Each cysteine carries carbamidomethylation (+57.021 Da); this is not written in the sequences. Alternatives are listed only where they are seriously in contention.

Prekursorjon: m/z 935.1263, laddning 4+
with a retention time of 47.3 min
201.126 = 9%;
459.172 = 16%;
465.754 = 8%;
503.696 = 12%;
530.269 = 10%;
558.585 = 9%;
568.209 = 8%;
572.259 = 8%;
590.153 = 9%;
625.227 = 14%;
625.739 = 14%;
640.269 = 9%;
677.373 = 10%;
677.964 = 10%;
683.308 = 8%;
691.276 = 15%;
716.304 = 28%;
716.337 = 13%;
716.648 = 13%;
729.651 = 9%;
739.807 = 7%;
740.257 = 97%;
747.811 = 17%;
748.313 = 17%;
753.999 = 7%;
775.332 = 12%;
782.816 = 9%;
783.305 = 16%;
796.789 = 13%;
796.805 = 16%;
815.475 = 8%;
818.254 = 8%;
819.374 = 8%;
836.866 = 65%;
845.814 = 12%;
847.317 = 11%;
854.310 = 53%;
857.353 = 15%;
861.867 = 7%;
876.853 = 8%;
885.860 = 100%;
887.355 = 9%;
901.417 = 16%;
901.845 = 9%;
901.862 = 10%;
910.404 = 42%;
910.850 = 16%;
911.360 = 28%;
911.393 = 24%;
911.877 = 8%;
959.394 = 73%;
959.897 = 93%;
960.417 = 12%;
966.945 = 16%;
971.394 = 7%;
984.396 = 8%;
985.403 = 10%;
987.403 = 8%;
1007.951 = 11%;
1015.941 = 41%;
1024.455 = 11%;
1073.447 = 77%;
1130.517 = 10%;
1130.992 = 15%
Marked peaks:
| m/z | ion |
|---|---|
| 815.475 | y7 |
| 465.754 | y8 2+ +D |
| 530.269 | y9 2+ +E |
| 716.337 | y12 2+ +NEE |
| 857.353 | y14 2+ +S[+79.9663]D |
| 885.860 | y15 2+ +G |
| 959.394 | y16 2+ +F |
| 1015.941 | y17 2+ +L |
| 1073.447 | y18 2+ +D |
| 775.332 | b7 |
| 625.227 | b11 2+ |
| 740.257 | b13 2+ +DD |
| 796.805 | b14 2+ +I |
| 854.310 | b15 2+ +D |
| 910.850 | b16 2+ +L |
| 984.396 | b17 2+ +F |
| 836.866 | y15-H3PO4 2+ |
| 876.853 | y15-H2O 2+ |
| 910.404 | y16-H3PO4 2+ |
| 966.945 | y17-H3PO4 2+ |
| 1024.455 | y18-H3PO4 2+ |
| 677.373 | b7-H3PO4 |
| 691.276 | b13-H3PO4 2+ |
| 747.811 | b14-H3PO4 2+ |
| 845.814 | b15-NH3 2+ |
| 861.867 | b16-H3PO4 2+ |
| 901.862 | b16-H2O 2+ |
| 459.172 | int DDDI |
| 748.313 | b14-H3PO4 2+ M+1 |
| 911.360 | b16 2+ M+1 |
| 959.897 | y16 2+ M+1 |
Likeliest peptide: KPAT[+79.9663]PAEDDEDDDIDLFGS[+79.9663]DNEEEDKEAAQLR
Match confidence: probable
Elemental formula: C147H227N39O71P2
Calculated mass: 3736.4826 Da
Intensity explained: 72%
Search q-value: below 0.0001
Protein match: Elongation factor 1-delta (EEF1D, P29692)

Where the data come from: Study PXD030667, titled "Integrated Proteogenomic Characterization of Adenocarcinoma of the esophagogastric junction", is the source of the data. In terms of species, the sample is from Homo sapiens. Digest: trypsin. Which instrument? autoflex.